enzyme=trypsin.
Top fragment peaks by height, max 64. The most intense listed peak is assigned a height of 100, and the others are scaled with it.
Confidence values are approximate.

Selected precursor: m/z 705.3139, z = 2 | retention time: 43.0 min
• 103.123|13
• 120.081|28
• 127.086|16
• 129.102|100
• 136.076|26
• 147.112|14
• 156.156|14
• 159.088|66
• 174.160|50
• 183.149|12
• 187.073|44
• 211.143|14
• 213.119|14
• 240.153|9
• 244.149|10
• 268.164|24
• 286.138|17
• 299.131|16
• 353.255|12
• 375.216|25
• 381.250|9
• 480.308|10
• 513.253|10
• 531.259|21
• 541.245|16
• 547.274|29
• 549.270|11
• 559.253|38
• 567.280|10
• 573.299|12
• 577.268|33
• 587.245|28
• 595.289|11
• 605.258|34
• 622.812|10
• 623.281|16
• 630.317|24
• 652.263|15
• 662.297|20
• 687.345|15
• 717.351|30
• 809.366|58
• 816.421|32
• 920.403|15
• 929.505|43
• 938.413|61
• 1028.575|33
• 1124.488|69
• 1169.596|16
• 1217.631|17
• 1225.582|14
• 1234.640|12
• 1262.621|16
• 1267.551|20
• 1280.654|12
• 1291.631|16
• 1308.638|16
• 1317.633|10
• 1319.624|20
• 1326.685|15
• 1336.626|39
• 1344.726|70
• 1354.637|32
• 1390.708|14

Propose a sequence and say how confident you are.
DAVWEFDGDVEK
Confidence: 99%

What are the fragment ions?
| m/z | ion |
|---|---|
| 120.081 | imm. F |
| 129.102 | y_1-H2O |
| 147.112 | y_1 |
| 187.073 | b_2 |
| 286.138 | b_3 |
| 547.274 | y_5 |
| 662.297 | y_6 |
| 809.366 | y_7 |
| 920.403 | y_8-H2O |
| 938.413 | y_8 |
| 1124.488 | y_9 |
Probably co-isolated: GPLLVIVSGPQGSGK/2 at m/z 704.91, with b_3 268.164, b_4 381.250, y_6 573.299, y_7 630.317, y_8 717.351, y_9 816.421, y_10 929.505, y_11 1028.575